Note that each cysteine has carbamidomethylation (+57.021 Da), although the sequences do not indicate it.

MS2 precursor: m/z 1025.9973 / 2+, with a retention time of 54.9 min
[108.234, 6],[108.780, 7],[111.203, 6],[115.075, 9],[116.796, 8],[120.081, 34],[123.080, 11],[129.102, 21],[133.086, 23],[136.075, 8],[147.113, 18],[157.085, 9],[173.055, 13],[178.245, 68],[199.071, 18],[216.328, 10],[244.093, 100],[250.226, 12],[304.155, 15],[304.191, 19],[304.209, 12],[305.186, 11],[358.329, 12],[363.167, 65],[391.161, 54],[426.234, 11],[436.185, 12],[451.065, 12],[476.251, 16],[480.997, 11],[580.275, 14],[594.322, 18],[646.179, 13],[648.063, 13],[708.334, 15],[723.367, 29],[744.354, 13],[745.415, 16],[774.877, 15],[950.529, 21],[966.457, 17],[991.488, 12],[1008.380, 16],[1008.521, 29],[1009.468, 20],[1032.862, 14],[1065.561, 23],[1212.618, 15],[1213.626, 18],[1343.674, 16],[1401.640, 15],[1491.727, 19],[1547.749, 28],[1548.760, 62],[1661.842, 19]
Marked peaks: 120.081 -> immonium F, 129.102 -> y1-H2O, 136.075 -> immonium Y, 147.113 -> y1, 173.055 -> b2, 244.093 -> b3, 363.167 -> a4, 391.161 -> b4, 594.322 -> y5, 708.334 -> b7, 723.367 -> y6, 950.529 -> y8, 1065.561 -> y9, 1212.618 -> y10, 1213.626 -> y10 isotope, 1343.674 -> y11, 1547.749 -> y13
Best candidate: N(+0.98)GAFIGFMFDKVEGNYLK
Confidence: secure
Calculated monoisotopic mass: 2049.9870 Da
Bonds covered: 11 of 17
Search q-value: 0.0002

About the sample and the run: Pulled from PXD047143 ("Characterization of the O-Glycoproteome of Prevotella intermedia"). The sample is from Prevotella intermedia ATCC 25611 = DSM 20706. Experimental condition: strain: ATCC 25611. Proteins were cut into peptides with trypsin. The mass spectrometer used for acquisition was Orbitrap Fusion Lumos.